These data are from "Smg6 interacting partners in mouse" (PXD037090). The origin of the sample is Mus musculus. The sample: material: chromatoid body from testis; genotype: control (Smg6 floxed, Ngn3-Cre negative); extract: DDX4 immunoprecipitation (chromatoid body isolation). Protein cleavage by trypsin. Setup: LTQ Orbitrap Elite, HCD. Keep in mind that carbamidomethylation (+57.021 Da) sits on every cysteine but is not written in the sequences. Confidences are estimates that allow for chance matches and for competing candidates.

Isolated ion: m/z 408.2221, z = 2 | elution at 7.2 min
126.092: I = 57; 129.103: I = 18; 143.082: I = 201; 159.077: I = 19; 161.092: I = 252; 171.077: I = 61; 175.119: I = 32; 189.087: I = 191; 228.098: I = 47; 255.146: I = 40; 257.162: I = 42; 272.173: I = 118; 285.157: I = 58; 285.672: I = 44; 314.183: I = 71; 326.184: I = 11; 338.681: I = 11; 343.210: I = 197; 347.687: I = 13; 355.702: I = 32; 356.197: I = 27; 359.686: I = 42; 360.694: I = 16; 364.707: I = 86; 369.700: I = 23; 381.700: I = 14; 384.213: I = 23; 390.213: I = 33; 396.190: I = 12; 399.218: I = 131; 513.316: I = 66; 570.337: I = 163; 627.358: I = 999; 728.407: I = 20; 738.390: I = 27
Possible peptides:
1. ASSGLGAPR (prob. 98%)
Mods: none; Chemical formula: C33H58N12O12; Precursor mass error: -0.1 ppm; Explained intensity: 28%; Species: Mus musculus; Neutral mass: 814.430 Da; Order taken from the database: A1-S2, L5-G6
Ions assigned: b2 = 159.077 | y1 = 175.119 | b3-18 = 228.098 | y2-17 = 255.146 | y5^2 = 257.162 | y2 = 272.173 | y6^2 = 285.672 | y3-17 = 326.184 | y3 = 343.210 | prec-18^2 = 399.218 | y5 = 513.316 | y6 = 570.337